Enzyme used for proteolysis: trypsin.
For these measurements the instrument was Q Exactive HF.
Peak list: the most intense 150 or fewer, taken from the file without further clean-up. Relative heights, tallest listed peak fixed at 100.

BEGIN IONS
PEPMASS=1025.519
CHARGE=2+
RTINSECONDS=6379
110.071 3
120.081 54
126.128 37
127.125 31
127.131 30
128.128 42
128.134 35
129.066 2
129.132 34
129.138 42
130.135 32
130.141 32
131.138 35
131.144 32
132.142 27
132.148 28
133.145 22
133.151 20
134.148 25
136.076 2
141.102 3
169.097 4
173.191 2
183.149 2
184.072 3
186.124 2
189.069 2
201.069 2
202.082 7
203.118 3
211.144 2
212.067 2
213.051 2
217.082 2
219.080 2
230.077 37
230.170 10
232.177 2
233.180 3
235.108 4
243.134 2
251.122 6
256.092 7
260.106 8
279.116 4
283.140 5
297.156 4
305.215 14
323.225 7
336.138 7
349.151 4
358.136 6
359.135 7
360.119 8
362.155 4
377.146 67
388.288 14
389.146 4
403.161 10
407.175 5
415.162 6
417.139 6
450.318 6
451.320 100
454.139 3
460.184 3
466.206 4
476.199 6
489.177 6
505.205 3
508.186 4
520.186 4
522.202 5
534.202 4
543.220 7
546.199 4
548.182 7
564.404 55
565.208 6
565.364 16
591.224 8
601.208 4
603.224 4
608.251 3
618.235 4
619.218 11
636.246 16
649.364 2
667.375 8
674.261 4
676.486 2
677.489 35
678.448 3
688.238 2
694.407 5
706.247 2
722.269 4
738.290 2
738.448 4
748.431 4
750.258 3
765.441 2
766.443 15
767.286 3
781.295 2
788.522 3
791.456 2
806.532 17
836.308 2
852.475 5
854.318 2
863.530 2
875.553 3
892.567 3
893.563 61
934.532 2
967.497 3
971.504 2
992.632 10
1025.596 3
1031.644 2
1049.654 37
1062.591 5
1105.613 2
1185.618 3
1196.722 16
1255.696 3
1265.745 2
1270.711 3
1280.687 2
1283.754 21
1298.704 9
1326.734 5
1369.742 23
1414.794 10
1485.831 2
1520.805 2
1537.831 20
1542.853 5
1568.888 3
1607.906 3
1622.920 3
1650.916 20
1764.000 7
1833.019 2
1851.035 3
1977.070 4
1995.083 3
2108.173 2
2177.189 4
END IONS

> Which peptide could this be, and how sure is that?
1) NDFMGAMSFGVSELLK(+304.21) (0.99)

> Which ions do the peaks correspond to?
451.320 y1, 377.146 b3, 893.563 y5, 564.404 y2, 120.081 imm(F), 128.128 tag reporter, 129.138 tag reporter, 1049.654 y7, 126.128 tag reporter, 230.077 b2, 677.489 y3, 131.138 tag reporter, 128.134 tag reporter, 129.132 tag reporter, 130.135 tag reporter, 131.144 tag reporter, 130.141 tag reporter, 127.125 tag reporter, 127.131 tag reporter, 132.148 tag reporter, 132.142 tag reporter, 134.148 tag reporter, 133.145 tag reporter, 1283.754 y9, 133.151 tag reporter, 806.532 y4, 636.246 b6, 1196.722 y8, 305.215 cleaved tag, 619.218 b6-NH3, 992.632 y6, 1414.794 y10, 260.106 int(MGA), 360.119 b3-NH3, 336.138 int(FMG), 548.182 b5-NH3, 359.135 b3-H2O, 202.082 a2, 251.122 int(FM-CO), 565.208 b5, 1542.853 y12, 407.175 int(FMGA), 618.235 b6-H2O, 349.151 a3, 279.116 int(FM), 235.108 int(SF), 508.186 b4, 788.522 y4-H2O, 875.553 y5-H2O, 608.251 a6, 767.286 b7, 750.258 b7-NH3, 1265.745 y9-H2O, 189.069 int(MG), 1031.644 y7-H2O, 1485.831 y11, 243.134 int(EL), 217.082 int(SE), 212.067 b2-H2O, 201.069 int(MS-H2O), 836.308 b8-H2O, 219.080 int(MS), 129.066 int(GA), 213.051 b2-NH3, 854.318 b8

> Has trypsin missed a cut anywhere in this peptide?
No, none.

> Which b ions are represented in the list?
b2, b3, b4, b5, b6, b7 and b8.